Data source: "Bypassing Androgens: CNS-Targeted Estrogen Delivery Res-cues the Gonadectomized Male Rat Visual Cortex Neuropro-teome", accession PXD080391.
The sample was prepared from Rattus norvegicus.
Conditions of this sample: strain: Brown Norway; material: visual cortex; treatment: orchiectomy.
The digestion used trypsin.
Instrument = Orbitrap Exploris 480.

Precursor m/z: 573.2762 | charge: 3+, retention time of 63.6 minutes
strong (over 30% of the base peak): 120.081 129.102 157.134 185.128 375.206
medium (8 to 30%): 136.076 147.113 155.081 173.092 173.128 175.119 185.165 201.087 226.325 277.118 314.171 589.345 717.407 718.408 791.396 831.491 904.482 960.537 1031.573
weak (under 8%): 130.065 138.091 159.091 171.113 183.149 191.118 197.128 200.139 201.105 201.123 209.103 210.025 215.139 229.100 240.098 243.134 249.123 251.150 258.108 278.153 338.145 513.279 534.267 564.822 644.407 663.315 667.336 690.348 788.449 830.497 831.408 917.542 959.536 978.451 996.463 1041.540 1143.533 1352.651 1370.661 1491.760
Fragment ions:
147.113 y1
278.153 y2
375.206 y3
690.348 y6
791.396 y7
904.482 y8
1041.540 y9
1370.661 y12
201.087 b2
129.102 y1-H2O
1352.651 y12-H2O
173.092 a2
338.145 EAH internal
120.081 imm(F)
Suggested sequence: EAFEEAHLTSLDPMK (99%)
Elemental formula: C75H116N18O26S
Backbone bonds with an ion: 9 of 14
Source protein: Pyridoxine-5'-phosphate oxidase (Pnpo, O88794)
Location: 46-60
Probably mixed in: ALEIQPGFIR/2 at m/z 572.33, with y1 175.119, b2 185.128, b3 314.171, y5 589.345, y6 717.407, y8 959.536